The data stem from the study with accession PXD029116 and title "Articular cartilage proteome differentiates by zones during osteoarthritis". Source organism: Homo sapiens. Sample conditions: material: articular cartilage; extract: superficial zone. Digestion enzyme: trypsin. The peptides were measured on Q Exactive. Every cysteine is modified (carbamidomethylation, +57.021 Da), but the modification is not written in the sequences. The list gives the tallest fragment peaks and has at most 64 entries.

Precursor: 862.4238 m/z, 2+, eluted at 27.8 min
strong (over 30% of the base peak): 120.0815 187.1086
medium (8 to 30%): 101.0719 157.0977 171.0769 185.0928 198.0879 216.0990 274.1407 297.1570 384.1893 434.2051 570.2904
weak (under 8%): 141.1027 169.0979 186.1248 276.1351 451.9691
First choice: QSAFQYLQSTPAQSPA (probable, 90%)
Chemical formula: C76H114N20O26; Monoisotopic mass: 1722.8213 Da; Precursor error: +6.8 ppm; Bond coverage: 5 of 15; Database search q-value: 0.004; Neutral mass: 1722.833 Da; Termini: one end was not made by the enzyme; Order not fixed by the main ion series: Q1-S2, A3-F4, Q5-T10, P11-Q13, P15-A16
Ions assigned: {"187.1086": "y(2)", "120.0815": "imm(F)", "297.1570": "internal-PAQ", "274.1407": "y(3)", "384.1893": "y(4)-H2O", "101.0719": "a(1)", "185.0928": "internal-SP", "157.0977": "internal-SP-CO", "216.0990": "b(2)", "434.2051": "b(4)", "570.2904": "y(6)", "198.0879": "b(2)-H2O", "276.1351": "internal-FQ", "169.0979": "y(2)-H2O"}